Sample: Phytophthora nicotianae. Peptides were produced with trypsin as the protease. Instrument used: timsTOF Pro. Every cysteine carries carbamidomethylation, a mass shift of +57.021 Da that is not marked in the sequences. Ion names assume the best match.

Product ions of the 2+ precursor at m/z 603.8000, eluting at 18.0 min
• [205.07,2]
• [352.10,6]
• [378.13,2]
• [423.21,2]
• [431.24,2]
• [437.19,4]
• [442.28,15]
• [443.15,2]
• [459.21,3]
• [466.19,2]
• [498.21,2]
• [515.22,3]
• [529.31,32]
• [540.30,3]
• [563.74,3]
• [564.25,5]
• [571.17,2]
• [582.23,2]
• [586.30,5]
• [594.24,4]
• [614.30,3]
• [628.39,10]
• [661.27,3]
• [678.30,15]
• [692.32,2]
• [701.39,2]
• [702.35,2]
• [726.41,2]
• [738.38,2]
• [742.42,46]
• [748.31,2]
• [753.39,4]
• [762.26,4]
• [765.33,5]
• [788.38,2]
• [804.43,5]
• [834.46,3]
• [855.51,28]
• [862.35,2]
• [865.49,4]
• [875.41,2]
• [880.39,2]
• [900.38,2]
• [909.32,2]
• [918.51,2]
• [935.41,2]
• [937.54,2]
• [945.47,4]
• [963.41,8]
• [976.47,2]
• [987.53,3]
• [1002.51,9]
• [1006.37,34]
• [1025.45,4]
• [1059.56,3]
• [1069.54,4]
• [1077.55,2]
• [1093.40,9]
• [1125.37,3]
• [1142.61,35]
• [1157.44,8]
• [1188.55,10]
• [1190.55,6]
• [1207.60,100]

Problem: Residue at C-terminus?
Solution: It is arginine (R).

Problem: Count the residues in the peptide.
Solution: Length: 11 residues.

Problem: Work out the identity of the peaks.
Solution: y4 442.28 | y5 529.31 | y6 628.39 | y7 742.42 | y8 855.51 | y10 1059.56 | b2 205.07 | b3 352.10 | b6 678.30 | b7 765.33 | b6-CH4SO 614.30 | b6-NH3 661.27 | b7-NH3 748.31

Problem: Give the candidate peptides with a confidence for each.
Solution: M(ox)GM(ox)INVSPIGR (prob. 99%)

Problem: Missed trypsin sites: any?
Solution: No missed cleavages.

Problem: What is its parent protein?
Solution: Phosphomannomutase (AM588_10001521, A0A0W8CUK6), residues 125 to 135 (other genes whose proteins hold it: 1).

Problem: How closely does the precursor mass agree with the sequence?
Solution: The m/z should be 603.8021 in theory, so the error is -3.5 ppm.